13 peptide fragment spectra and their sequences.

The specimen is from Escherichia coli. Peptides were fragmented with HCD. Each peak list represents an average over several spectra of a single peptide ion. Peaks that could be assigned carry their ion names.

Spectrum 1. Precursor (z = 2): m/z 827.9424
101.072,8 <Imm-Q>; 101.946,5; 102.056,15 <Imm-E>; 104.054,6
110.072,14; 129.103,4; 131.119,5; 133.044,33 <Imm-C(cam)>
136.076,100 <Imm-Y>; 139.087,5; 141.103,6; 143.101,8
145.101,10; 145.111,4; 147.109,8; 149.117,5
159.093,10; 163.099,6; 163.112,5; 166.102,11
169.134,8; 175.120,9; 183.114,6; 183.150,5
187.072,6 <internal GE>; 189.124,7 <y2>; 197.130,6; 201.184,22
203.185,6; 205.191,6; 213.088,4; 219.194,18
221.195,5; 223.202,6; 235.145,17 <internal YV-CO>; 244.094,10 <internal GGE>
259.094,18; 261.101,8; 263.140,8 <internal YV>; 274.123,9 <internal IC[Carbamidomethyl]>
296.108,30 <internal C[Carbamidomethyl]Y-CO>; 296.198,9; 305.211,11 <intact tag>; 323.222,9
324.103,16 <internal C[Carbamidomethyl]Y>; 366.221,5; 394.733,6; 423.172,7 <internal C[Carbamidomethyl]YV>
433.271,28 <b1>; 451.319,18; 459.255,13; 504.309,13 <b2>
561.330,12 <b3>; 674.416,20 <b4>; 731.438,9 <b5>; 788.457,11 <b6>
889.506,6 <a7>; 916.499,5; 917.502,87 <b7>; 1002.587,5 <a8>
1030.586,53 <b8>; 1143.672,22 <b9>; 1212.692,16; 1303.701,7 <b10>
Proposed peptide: [iTRAQ8plex]-QAGLGGEIIC[Carbamidomethyl]YVA
Conf.: 0.99
Protein match: Small ribosomal subunit protein uS8 (rpsH, P0A7W7) | Residues: 118-130 | Protein's organism: Escherichia coli | Stretches of unproven order: V12-A13

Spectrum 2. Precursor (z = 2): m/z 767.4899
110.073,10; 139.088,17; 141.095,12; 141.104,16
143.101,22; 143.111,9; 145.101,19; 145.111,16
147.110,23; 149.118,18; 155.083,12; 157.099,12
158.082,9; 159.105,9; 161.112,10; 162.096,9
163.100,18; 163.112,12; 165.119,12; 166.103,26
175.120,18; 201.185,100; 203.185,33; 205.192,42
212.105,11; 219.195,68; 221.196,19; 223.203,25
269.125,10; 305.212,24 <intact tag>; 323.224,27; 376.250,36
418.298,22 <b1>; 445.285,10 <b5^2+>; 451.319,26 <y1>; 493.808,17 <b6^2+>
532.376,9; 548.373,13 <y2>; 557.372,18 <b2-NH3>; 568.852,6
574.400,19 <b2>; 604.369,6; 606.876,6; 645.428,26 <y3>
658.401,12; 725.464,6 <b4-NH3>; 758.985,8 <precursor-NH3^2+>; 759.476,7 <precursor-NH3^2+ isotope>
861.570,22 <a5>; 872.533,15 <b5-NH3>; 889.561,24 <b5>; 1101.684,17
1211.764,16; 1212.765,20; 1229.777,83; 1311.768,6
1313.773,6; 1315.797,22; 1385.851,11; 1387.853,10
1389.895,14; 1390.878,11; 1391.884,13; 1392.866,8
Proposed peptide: [iTRAQ8plex]-LRPAFPPK[iTRAQ8plex]
Conf.: 0.99
Protein match: Succinate dehydrogenase flavoprotein subunit (sdhA, P0AC41) | Residues: 577-584 | Protein's organism: Escherichia coli | Stretches of unproven order: P3-F5

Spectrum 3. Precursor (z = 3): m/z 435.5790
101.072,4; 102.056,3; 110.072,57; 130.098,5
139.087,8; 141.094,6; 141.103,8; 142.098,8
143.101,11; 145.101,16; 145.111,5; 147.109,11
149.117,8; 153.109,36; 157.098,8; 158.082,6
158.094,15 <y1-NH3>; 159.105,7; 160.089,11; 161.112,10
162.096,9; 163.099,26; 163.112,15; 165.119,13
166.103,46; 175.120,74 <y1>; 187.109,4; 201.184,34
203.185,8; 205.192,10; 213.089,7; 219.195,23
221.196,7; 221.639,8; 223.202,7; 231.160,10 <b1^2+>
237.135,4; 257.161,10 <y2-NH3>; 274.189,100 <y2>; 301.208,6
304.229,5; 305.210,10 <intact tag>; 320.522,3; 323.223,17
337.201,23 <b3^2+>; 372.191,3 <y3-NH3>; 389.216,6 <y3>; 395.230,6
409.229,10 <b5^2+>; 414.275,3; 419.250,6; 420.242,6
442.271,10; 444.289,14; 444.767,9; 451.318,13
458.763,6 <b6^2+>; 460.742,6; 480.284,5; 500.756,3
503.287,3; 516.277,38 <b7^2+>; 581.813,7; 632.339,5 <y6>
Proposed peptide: [iTRAQ8plex]-RPDGSVN[Deamidated]VR
Conf.: 0.99
Protein match: Fumarate reductase flavoprotein subunit (frdA, P00363) | Residues: 107-115 | Protein's organism: Escherichia coli | Stretches of unproven order: P2-D3, G4-S5

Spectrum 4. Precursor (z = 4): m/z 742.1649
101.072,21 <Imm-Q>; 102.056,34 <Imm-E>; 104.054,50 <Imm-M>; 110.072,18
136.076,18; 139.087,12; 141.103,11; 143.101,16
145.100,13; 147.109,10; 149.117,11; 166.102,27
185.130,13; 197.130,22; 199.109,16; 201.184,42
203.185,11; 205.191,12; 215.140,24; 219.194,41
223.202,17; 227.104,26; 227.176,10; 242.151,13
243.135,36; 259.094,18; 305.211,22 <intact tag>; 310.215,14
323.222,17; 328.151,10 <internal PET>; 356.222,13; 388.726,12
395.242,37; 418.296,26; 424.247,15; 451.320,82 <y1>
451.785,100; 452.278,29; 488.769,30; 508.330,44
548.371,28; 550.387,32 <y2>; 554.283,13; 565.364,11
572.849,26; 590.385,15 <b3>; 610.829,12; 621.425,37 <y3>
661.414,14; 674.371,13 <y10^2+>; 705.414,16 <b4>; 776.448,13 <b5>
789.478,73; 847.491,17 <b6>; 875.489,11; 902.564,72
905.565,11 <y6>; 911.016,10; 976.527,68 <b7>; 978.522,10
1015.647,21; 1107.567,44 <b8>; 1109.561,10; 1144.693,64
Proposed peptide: [iTRAQ8plex]-TAIDAAEMILTLAPETN[Deamidated]GQVAVK[iTRAQ8plex]
Conf.: 0.99
Protein match: Respiratory nitrate reductase 1 alpha chain (narG, P09152) | Residues: 948-970 | Protein's organism: Escherichia coli | Stretches of unproven order: T1-I3, I9-A13, P14-N17, G18-V20

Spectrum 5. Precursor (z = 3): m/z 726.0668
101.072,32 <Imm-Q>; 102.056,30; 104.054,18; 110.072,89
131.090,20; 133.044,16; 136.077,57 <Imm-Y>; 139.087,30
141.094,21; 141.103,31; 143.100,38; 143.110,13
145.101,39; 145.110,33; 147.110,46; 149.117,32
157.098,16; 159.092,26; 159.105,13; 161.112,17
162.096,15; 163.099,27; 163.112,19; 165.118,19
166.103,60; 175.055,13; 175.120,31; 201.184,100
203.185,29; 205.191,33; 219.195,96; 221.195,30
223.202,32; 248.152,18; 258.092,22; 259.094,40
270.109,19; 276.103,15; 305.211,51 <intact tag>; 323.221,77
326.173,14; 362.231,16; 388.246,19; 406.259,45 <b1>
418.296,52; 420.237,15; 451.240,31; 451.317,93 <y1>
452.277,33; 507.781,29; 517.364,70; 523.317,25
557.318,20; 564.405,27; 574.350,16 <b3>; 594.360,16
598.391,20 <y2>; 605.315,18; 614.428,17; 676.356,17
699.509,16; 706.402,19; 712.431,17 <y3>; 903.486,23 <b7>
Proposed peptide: [iTRAQ8plex]-TPASQGGIGDLYNFK[iTRAQ8plex]
Conf.: 0.90
Protein match: Bifunctional aldehyde-alcohol dehydrogenase AdhE (adhE, P0A9Q7) | Residues: 398-412 | Protein's organism: Escherichia coli | Stretches of unproven order: P2-A3, S4-G7, I8-Y12

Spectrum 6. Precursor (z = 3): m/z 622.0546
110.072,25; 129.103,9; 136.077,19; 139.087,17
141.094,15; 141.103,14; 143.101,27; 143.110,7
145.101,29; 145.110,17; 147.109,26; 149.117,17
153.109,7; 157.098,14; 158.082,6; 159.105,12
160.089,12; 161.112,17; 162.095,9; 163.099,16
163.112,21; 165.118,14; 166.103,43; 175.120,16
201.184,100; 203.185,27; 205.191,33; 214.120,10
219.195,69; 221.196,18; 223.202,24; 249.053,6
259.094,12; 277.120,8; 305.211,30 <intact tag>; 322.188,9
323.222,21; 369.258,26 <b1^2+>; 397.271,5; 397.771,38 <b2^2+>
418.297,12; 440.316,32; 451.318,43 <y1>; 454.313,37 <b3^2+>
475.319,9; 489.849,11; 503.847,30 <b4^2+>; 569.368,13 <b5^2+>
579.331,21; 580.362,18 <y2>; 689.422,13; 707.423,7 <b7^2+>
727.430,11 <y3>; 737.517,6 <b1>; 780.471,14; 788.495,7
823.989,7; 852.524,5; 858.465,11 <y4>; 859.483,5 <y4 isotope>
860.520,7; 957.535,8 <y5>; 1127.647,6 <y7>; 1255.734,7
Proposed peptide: [iTRAQ8plex]-K[iTRAQ8plex]GIVMFEK[iTRAQ8plex]
Conf.: 0.99
Protein match: Iron-sulfur cluster carrier protein (mrp, P0AF08) | Residues: 259-266 | Protein's organism: Escherichia coli | Stretches of unproven order: none

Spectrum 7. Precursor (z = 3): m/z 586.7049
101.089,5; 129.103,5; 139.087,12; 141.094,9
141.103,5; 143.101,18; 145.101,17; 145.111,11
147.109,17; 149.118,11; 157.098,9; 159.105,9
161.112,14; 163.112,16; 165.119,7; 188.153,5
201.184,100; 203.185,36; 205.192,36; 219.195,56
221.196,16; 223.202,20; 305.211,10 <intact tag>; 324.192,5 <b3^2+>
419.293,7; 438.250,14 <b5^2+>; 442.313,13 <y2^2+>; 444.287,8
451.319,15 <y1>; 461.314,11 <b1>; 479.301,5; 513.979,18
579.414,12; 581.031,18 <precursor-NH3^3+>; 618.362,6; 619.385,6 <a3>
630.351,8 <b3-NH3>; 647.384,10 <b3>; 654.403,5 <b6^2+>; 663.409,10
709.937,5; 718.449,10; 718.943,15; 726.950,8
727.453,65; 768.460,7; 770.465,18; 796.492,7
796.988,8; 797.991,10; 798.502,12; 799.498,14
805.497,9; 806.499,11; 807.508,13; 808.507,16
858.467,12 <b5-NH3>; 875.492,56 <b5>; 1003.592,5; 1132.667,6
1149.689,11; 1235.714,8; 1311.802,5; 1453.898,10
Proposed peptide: [iTRAQ8plex]-RGEIDK[iTRAQ8plex]K[iTRAQ8plex]
Conf.: 0.98
Protein match: Pyruvate dehydrogenase E1 component (aceE, P0AFG8) | Residues: 860-866 | Protein's organism: Escherichia coli | Stretches of unproven order: G2-E3, I4-D5

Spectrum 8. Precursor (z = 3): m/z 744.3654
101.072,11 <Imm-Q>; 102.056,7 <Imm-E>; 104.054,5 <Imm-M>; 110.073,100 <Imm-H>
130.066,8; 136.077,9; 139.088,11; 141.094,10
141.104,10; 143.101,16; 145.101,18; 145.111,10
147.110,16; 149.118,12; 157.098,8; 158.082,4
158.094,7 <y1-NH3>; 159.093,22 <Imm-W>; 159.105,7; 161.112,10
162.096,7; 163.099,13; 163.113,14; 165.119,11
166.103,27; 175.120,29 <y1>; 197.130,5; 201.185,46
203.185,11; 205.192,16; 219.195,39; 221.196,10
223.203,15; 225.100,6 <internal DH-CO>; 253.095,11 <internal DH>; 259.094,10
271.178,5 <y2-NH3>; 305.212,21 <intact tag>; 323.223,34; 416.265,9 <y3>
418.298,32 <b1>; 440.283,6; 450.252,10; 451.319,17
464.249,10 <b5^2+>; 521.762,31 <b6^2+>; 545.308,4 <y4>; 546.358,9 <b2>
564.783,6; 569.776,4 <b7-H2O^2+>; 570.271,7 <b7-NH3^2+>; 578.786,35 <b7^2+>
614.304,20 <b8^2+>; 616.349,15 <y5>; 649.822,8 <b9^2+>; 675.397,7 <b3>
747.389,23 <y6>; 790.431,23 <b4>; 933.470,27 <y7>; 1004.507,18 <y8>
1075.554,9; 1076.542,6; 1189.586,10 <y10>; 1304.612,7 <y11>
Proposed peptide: [iTRAQ8plex]-LQEDHDNAAWMAEQLR
Conf.: 0.99
Protein match: Low specificity L-threonine aldolase (ltaE, P75823) | Residues: 249-264 | Protein's organism: Escherichia coli | Stretches of unproven order: Q14-L15

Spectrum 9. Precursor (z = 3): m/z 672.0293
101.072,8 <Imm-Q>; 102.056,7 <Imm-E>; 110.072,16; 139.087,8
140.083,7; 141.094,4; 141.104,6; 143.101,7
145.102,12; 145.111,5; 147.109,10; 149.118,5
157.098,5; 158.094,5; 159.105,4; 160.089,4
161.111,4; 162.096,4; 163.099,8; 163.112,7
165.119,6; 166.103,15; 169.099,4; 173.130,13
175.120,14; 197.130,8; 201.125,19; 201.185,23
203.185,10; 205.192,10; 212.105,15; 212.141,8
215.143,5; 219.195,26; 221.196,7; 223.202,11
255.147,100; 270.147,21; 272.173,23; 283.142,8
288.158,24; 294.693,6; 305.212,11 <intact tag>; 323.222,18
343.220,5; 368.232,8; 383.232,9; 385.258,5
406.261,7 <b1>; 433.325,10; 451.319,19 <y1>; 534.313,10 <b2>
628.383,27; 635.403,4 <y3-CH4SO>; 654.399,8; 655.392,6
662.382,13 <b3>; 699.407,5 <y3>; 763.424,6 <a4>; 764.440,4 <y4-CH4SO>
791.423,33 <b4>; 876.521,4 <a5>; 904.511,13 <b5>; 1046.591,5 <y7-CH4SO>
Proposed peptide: [iTRAQ8plex]-TQQEIPNAETM[Oxidation]K[iTRAQ8plex]
Conf.: 0.90
Protein match: Uridine phosphorylase (udp, P12758) | Residues: 224-235 | Protein's organism: Escherichia coli | Stretches of unproven order: P6-E9, T10-M11

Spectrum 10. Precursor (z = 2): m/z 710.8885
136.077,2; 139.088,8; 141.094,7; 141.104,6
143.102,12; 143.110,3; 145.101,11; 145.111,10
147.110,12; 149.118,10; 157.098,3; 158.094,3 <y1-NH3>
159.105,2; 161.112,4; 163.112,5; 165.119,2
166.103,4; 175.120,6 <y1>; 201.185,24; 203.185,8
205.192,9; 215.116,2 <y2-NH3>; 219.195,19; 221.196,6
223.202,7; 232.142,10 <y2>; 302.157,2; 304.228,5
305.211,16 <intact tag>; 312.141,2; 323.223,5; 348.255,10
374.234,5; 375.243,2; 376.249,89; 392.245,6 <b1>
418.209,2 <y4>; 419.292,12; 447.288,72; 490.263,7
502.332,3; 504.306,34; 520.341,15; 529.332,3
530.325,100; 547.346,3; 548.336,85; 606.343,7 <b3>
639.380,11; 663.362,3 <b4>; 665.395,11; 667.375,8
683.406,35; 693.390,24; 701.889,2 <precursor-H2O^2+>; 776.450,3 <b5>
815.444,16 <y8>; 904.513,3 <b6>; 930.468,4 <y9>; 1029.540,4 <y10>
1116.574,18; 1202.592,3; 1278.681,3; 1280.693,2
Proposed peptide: [iTRAQ8plex]-SVDGIQVGEGR
Conf.: 0.90
Protein match: Branched-chain-amino-acid aminotransferase (ilvE, P0AB80) | Residues: 267-277 | Protein's organism: Escherichia coli | Stretches of unproven order: G8-E9

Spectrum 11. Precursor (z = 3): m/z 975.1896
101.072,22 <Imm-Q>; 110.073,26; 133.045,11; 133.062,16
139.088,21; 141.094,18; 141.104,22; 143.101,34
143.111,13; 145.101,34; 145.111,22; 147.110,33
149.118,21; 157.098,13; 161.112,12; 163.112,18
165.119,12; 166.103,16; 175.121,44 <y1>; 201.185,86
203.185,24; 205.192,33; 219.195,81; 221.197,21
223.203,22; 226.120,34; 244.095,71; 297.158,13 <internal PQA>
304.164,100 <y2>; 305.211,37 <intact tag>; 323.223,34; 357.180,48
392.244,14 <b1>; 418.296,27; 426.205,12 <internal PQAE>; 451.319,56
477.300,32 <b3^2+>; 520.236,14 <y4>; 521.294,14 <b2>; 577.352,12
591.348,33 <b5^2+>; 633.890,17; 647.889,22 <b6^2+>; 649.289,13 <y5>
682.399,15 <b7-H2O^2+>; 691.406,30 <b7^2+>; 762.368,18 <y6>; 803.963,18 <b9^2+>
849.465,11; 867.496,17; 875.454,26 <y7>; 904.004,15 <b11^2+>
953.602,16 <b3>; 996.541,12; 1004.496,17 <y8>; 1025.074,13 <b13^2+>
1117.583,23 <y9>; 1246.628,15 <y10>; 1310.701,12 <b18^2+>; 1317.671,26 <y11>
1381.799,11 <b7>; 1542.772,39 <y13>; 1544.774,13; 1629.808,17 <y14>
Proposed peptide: [iTRAQ8plex]-SEK[iTRAQ8plex]PMLSPQAELELLETDER
Conf.: 0.99
Protein match: Der GTPase-activating protein YihI (yihI, P0A8H6) | Residues: 88-107 | Protein's organism: Escherichia coli | Stretches of unproven order: P4-M5, P8-Q9, T17-D18

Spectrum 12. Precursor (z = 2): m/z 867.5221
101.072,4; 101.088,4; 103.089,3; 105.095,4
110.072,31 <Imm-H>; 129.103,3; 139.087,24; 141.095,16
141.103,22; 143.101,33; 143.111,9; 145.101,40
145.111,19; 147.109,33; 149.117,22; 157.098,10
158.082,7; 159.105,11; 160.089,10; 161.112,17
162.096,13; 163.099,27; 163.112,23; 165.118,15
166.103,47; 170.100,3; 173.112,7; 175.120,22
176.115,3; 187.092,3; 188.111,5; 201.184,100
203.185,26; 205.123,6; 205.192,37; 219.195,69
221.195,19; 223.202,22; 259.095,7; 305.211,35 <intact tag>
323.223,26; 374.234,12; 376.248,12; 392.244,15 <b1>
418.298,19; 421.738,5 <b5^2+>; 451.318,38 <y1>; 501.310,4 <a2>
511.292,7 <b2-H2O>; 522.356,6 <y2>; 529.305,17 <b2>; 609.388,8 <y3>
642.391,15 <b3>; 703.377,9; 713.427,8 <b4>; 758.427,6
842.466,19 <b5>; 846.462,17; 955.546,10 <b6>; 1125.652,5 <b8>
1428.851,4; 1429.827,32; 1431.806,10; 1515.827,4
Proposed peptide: [iTRAQ8plex]-SHLAELVASAK[iTRAQ8plex]
Conf.: 0.99
Protein match: Phenylalanine--tRNA ligase alpha subunit (pheS, P08312) | Residues: 2-12 | Protein's organism: Escherichia coli | Stretches of unproven order: V7-A8

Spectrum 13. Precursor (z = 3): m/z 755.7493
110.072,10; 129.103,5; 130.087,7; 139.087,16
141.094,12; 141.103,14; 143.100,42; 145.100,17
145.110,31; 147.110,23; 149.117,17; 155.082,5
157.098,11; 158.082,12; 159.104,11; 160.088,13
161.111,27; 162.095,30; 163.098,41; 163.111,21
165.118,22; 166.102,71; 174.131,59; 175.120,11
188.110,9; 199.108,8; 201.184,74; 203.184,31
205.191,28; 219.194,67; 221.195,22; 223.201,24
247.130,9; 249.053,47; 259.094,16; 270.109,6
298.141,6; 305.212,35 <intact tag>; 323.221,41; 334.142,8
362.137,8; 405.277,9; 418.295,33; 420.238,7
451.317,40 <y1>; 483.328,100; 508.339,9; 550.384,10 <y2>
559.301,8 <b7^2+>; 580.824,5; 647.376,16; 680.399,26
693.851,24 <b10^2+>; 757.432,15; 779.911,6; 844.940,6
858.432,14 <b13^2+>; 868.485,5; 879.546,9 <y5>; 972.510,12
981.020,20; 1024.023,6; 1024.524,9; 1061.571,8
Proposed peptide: [iTRAQ8plex]-Q[Gln->pyro-Glu]DVPSFRPGDTVEVK[iTRAQ8plex]
Conf.: 0.90
Protein match: Large ribosomal subunit protein bL19 (rplS, P0A7K6) | Residues: 15-29 | Protein's organism: Escherichia coli | Stretches of unproven order: Q1-R7, P8-D10, T11-E13